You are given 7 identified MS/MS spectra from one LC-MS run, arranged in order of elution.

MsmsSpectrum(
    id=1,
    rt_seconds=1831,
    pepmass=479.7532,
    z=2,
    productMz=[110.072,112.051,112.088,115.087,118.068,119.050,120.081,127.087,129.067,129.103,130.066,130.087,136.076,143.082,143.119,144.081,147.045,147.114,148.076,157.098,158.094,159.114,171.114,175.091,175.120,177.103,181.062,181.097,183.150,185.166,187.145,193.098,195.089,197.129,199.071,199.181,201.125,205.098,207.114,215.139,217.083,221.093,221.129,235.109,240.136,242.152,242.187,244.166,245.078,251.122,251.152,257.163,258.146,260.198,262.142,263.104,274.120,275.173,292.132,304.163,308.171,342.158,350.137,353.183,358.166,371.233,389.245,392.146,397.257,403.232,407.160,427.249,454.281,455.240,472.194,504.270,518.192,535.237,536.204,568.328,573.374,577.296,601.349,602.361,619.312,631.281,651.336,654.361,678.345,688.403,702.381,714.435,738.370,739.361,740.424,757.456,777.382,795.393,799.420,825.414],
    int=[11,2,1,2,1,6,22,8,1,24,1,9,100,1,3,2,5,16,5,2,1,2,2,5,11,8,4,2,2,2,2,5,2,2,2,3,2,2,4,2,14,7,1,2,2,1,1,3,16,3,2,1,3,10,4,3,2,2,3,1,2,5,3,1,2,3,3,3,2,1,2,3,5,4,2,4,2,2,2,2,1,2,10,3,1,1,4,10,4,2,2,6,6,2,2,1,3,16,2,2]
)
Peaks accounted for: 110.072: imm H | 120.081: imm F | 129.103: y1-H2O | 130.087: y1-NH3 | 147.114: y1 | 217.083: a2 | 242.187: y2-H2O | 245.078: b2 | 260.198: y2 | 308.171: internal-GHL | 342.158: internal-FGH | 358.166: b3 | 397.257: y3 | 454.281: y4 | 455.240: internal-LFGH | 601.349: y5 | 714.435: y6
Best hit: DELFGHLK
How sure: high, 98%
Molecular formula: C44H67N11O13
Theoretical neutral mass: 957.4920 Da
Residues the ladder does not order: D1-E2
Further peaks fit a co-eluting peptide: YGSFDELK (2+), giving 221.093: b2 | 389.245: y3 | 504.270: y4 | 651.336: y5 | 738.370: y6 | 795.393: y7

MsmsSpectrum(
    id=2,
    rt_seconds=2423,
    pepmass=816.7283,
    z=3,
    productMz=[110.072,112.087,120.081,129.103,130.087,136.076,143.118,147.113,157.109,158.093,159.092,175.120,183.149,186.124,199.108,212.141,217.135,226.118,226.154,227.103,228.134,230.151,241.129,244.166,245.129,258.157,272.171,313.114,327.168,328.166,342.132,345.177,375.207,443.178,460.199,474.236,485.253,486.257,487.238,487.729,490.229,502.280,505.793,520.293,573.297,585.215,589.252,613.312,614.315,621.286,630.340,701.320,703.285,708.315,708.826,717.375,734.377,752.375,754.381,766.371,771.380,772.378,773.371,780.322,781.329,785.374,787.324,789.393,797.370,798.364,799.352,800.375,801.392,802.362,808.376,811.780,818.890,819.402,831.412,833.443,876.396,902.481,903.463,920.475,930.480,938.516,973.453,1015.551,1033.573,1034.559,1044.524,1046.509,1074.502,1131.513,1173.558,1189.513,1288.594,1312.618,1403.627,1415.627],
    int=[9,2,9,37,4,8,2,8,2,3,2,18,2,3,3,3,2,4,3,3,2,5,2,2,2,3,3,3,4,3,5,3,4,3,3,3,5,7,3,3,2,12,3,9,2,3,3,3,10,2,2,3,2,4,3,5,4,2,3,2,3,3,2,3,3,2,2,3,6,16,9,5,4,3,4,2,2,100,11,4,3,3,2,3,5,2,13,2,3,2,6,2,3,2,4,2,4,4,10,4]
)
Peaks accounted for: 110.072: imm H | 112.087: imm R-NH3 | 120.081: imm F | 136.076: imm Y | 157.109: y1-H2O | 158.093: y1-NH3 | 175.120: y1 | 342.132: internal-PED | 443.178: internal-PEDT | 487.238: y8++ | 573.297: y4 | 621.286: b5 | 630.340: b11++ | 708.315: y12++ | 734.377: b6 | 808.376: y14++ | 833.443: b7 | 876.396: y7 | 903.463: b8-NH3 | 920.475: b8 | 973.453: y8 | 1015.551: b9-H2O | 1033.573: b9 | 1074.502: y9 | 1189.513: y10 | 1415.627: y12
Best hit: KAEEYLVSIPEDTPSSEFNHR
How sure: high, 99%
Molecular formula: C107H162N28O38
Theoretical neutral mass: 2447.1605 Da
Residues the ladder does not order: K1-Y5, P10-E11, S15-E17, F18-H20

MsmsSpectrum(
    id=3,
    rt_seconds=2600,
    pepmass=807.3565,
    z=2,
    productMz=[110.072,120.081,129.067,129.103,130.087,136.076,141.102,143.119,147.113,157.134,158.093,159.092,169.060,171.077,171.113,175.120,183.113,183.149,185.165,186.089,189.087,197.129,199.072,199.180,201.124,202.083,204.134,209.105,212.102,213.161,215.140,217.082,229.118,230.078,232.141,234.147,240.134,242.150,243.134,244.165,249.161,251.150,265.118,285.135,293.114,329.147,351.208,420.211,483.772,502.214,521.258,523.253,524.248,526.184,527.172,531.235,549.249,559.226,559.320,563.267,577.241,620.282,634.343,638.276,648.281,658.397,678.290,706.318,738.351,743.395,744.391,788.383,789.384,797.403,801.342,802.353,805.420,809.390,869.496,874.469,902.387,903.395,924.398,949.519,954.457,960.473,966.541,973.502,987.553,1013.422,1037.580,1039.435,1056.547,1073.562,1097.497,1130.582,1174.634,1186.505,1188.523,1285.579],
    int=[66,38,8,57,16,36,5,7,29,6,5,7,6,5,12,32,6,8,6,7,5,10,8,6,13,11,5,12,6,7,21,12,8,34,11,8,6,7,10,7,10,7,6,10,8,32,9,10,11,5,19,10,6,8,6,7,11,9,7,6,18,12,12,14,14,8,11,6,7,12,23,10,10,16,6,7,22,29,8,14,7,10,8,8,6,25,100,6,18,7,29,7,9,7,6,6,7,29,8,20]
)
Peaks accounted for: 120.081: imm F | 136.076: imm Y | 158.093: y1-NH3 | 175.120: y1 | 202.083: a2 | 230.078: b2 | 329.147: b3 | 738.351: y6 | 809.390: y7 | 924.398: y8 | 1039.435: y9 | 1186.505: y10 | 1285.579: y11
Best hit: NDVVFDDAAYEAER
How sure: high, 99%
Molecular formula: C69H100N18O27
Theoretical neutral mass: 1612.7005 Da
Residues the ladder does not order: N1-D2, A9-E13

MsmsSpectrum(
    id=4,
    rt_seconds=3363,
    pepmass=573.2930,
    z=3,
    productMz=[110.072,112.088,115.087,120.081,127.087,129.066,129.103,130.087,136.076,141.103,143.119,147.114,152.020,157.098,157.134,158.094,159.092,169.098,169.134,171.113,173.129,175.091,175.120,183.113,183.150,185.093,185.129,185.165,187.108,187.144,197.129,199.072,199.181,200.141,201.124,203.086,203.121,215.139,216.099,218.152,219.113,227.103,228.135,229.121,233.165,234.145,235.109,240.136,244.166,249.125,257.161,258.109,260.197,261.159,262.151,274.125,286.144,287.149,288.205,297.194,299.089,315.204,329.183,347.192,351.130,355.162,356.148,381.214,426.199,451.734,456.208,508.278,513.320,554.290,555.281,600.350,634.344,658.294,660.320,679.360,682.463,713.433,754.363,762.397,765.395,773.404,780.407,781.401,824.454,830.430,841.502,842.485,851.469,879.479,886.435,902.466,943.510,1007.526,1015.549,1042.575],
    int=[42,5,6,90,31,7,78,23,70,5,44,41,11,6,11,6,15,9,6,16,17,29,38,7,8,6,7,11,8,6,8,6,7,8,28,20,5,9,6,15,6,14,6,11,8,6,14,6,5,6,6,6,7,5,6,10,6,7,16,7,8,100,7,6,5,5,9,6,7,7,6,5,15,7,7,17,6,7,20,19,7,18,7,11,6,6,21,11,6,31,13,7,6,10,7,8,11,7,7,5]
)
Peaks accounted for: 129.103: y1-H2O | 130.087: y1-NH3 | 147.114: y1 | 175.091: a2 | 200.141: y2-H2O | 201.124: y2-NH3 | 203.086: b2 | 218.152: y2 | 274.125: b3 | 287.149: y5++ | 329.183: y3-H2O | 347.192: y3 | 555.281: y5-H2O | 658.294: b7-H2O | 660.320: y6 | 773.404: y7 | 830.430: y8 | 943.510: y9 | 1042.575: y10
Best hit: AMAVDTSVLGLSPEEAK
How sure: high, 99%
Molecular formula: C73H124N18O27S
Theoretical neutral mass: 1716.8604 Da
Residues the ladder does not order: A1-M2, V4-S7, P13-E14

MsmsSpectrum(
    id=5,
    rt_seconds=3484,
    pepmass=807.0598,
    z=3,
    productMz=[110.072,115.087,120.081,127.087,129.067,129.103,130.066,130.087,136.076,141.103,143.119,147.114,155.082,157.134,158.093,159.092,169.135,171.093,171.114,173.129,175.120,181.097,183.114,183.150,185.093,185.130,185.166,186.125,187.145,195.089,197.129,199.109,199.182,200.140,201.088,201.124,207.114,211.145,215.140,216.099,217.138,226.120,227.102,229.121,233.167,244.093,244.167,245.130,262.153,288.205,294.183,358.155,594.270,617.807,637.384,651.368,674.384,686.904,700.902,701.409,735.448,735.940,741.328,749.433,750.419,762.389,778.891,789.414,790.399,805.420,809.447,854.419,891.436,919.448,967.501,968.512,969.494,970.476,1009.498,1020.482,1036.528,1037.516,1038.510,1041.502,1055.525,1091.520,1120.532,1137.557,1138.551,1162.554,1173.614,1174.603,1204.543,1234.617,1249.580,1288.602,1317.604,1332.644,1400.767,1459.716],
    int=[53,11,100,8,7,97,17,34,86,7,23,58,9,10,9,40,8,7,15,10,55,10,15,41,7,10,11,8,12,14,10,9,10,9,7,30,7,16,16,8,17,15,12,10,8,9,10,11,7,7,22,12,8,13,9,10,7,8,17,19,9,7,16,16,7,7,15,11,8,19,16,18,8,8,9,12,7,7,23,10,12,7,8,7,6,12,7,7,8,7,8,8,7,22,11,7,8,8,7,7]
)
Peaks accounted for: 110.072: imm H | 115.087: a2 | 120.081: imm F | 136.076: imm Y | 158.093: y1-NH3 | 175.120: y1 | 181.097: y3++ | 594.270: b6 | 617.807: y11++ | 674.384: y6 | 741.328: b7 | 789.414: y7 | 854.419: b8 | 967.501: b9 | 1009.498: y9 | 1036.528: b10-H2O | 1037.516: b10-NH3 | 1038.510: b10-NH3 M+1 | 1120.532: y10-NH3 | 1137.557: y10 | 1138.551: y10 M+1 | 1234.617: y11
Best hit: AANAHEFIISMPQGYDTLVGER
How sure: high, 99%
Molecular formula: C106H163N29O34S
Theoretical neutral mass: 2418.1638 Da
Residues the ladder does not order: A1-E6, S10-M11, G14-Y15, T17-V19, G20-E21

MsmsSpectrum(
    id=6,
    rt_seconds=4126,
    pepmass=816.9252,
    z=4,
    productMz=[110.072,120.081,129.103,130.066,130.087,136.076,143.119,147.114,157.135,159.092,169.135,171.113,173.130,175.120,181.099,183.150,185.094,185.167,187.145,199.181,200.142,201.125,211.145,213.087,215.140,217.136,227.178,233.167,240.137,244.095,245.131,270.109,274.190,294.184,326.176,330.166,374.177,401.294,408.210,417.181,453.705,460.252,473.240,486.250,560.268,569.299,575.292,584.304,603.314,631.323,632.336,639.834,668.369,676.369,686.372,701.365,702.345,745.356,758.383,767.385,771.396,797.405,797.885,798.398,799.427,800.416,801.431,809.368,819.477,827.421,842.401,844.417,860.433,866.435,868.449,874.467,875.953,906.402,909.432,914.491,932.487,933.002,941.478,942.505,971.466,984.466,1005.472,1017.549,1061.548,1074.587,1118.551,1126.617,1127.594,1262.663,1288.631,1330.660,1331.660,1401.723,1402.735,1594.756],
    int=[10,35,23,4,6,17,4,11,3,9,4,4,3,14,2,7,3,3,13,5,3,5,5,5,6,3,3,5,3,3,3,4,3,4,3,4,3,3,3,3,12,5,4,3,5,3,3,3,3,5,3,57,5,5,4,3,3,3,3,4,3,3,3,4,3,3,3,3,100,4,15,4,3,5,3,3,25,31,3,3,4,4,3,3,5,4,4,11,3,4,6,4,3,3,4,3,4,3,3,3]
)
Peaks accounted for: 110.072: imm H | 120.081: imm F | 159.092: imm W | 175.120: y1 | 240.137: b2-H2O | 473.240: internal-PLFD | 560.268: b6 | 584.304: y15+++ | 631.323: y11-NH3++ | 639.834: y11++ | 676.369: y6 | 701.365: b13++ | 827.421: y14++ | 875.953: y15++ | 932.487: y16++ | 971.466: b9 | 1017.549: y18++ | 1288.631: b12 | 1401.723: b13 | 1402.735: b13 M+1
Best hit: KESTGGPWQFIGLLPLFDPPRHDSAETIR
How sure: fairly high, 90%
Molecular formula: C149H226N40O43
Theoretical neutral mass: 3263.6727 Da
Residues the ladder does not order: K1-G6, P7-Q9, F10-I11, L16-D18, P19-D23, S24-I28

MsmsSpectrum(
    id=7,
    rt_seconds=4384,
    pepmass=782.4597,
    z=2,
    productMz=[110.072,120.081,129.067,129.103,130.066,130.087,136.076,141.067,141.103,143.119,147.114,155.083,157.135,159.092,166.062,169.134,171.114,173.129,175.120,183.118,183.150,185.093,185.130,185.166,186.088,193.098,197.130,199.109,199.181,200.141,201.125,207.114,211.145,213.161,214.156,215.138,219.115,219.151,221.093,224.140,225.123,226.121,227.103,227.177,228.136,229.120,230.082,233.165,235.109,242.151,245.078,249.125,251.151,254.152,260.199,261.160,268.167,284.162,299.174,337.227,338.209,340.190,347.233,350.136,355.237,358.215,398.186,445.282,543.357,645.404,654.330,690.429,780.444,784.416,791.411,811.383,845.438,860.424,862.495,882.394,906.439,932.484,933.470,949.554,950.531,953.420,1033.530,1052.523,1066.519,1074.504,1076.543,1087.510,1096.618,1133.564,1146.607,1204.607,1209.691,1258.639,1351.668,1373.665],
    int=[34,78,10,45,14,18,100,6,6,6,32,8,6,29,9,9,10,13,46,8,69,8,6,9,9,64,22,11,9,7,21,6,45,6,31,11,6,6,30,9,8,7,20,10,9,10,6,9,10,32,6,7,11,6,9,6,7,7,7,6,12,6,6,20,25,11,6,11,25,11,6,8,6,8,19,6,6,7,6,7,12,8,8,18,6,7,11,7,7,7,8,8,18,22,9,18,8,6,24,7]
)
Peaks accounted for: 120.081: imm F | 129.103: y1-H2O | 130.087: y1-NH3 | 147.114: y1 | 214.156: a2 | 224.140: b2-H2O | 225.123: b2-NH3 | 242.151: b2 | 337.227: b3-H2O | 338.209: b3-NH3 | 347.233: y3 | 355.237: b3 | 543.357: y5 | 690.429: y6 | 862.495: y8 | 949.554: y9 | 1096.618: y10 | 1209.691: y11
Best hit: QLLLFSATFPVTVK
How sure: high, 99%
Molecular formula: C76H122N16O19
Theoretical neutral mass: 1562.9072 Da
Residues the ladder does not order: Q1-L2, A7-T8, P10-V11, T12-V13

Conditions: The peptides result from digestion with trypsin. The peptide ions were fragmented by HCD.